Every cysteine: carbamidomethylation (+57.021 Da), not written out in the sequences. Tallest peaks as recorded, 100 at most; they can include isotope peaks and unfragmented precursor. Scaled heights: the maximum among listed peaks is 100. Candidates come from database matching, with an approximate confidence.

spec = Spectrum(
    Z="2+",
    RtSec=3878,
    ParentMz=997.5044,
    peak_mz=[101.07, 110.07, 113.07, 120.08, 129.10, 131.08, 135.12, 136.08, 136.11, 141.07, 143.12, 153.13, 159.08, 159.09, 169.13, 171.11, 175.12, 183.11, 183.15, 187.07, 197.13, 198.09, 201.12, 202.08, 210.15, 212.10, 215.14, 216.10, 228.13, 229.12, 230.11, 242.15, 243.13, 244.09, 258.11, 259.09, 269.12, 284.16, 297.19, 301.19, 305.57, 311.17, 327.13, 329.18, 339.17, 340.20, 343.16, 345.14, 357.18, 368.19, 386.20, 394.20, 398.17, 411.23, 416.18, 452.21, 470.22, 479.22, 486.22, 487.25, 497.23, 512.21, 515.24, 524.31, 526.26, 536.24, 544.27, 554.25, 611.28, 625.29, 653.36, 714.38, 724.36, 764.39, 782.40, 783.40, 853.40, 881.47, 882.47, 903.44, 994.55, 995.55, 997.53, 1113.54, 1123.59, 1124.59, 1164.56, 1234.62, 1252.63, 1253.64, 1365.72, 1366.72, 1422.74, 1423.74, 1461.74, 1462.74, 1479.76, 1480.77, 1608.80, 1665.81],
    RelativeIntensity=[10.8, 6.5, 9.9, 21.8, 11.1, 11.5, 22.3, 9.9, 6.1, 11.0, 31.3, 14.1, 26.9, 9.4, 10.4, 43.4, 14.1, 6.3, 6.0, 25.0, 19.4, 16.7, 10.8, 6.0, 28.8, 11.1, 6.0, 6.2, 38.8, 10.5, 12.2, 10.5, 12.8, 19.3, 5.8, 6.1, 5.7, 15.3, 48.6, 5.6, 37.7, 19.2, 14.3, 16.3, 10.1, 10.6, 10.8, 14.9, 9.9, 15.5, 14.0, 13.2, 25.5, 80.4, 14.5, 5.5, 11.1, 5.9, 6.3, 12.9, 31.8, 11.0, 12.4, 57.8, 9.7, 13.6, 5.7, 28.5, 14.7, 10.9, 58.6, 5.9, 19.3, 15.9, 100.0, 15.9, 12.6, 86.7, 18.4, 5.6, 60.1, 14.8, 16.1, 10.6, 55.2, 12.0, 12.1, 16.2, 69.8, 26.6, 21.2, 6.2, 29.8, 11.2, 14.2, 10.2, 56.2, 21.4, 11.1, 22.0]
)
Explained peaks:
mz,ion
153.13,y1
210.15,y2
297.19,y3
411.23,y4
524.31,y5
653.36,y6
782.40,y7
881.47,y8
994.55,y9
1123.59,y10
1252.63,y11
1365.72,y12
1422.74,y13
1479.76,y14
1608.80,y15
1665.81,y16
171.11,b2
228.13,b3
329.18,b4
386.20,b5
515.24,b6
1113.54,b12
135.12,y1-H2O
136.11,y1-NH3
394.20,y4-NH3
764.39,y7-H2O
1234.62,y11-H2O
1461.74,y14-H2O
903.44,y18-H2O^2
311.17,b4-H2O
368.19,b5-H2O
497.23,b6-H2O
554.25,b7-H2O
611.28,b8-H2O
724.36,b9-H2O
853.40,b10-H2O
143.12,a2
301.19,a4
487.25,a6
131.08,int. GT-CO
141.07,int. GT-H2O
159.08,int. GT
187.07,int. GE
198.09,int. GTG-H2O
201.12,int. VE-CO
202.08,int. NS
212.10,int. AGT-H2O
215.14,int. LE-CO
216.10,int. GTG
229.12,int. VE
230.11,int. AGT
243.13,int. LE
244.09,int. GEG
259.09,int. EE
339.17,int. ELN-H2O
345.14,int. GTGE
357.18,int. ELN
486.22,int. EELN
783.40,y7+i
882.47,y8+i
995.55,y9+i
1124.59,y10+i
1253.64,y11+i
1366.72,y12+i
1423.74,y13+i
1462.74,y14-H2O+i
1480.77,y14+i
Top candidate: VAGTGEGGLEELVEELNSGK[+6.0201]
ID confidence: 99%
Modified residues: a heavy SILAC label on K20
Molecular formula: C77[13C]6H138N22O34
Intensity explained: 80%
Backbone bonds with an ion: 18 of 19
Observed mass: 1992.994 Da

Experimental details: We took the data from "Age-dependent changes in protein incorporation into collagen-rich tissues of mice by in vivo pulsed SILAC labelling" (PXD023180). Species of origin: Mus musculus. Sample details: treatment: pulsed SILAC heavy lysine diet. The peptides result from digestion with trypsin. Fragmentation = HCD.